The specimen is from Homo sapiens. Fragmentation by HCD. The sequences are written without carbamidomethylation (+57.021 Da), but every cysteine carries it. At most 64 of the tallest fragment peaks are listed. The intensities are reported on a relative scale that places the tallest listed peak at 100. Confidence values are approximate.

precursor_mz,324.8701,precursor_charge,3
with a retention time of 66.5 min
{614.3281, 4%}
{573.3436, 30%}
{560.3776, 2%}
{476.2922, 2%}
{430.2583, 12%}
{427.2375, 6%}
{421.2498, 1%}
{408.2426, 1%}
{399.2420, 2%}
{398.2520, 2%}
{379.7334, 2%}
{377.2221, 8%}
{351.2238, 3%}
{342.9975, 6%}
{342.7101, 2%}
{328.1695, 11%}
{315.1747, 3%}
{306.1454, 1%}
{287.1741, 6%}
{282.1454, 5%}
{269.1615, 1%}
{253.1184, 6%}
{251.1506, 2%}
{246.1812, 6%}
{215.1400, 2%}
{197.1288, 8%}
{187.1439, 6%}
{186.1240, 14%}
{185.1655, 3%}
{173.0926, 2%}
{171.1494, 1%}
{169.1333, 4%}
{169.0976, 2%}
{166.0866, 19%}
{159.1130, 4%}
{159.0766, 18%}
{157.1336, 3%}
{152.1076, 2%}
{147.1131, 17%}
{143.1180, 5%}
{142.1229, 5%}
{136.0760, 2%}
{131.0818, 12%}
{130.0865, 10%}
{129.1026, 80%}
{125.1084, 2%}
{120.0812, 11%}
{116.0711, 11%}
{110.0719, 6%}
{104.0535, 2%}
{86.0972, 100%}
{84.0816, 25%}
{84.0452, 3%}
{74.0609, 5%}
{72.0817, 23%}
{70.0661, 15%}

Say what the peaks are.
y1+ = 147.1131, y1++ = 74.0609, y2+ = 246.1812, y3+ = 377.2221, y4+ = 476.2922, y5+ = 573.3436, y5++ = 287.1741, y6++ = 351.2238, y7++ = 379.7334, y8++ = 430.2583, b2+ = 215.1400, y1-H2O+ = 129.1026, y1-NH3+ = 130.0865, y6-NH3++ = 342.7101, y8-H2O++ = 421.2498, b2-H2O+ = 197.1288, a2+ = 187.1439, TG-CO internal = 131.0818, TG internal = 159.0766, GK internal = 186.1240, PVM internal = 328.1695, PVMV internal = 427.2375, imm P = 70.0661, imm V = 72.0817, imm K-NH3 = 84.0816, imm L/I = 86.0972, imm M = 104.0535

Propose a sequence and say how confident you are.
LTGKPVMVK
How sure: almost certain

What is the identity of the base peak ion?
m/z 86.0972 is due to imm L/I, that is, the immonium ion of leucine or isoleucine.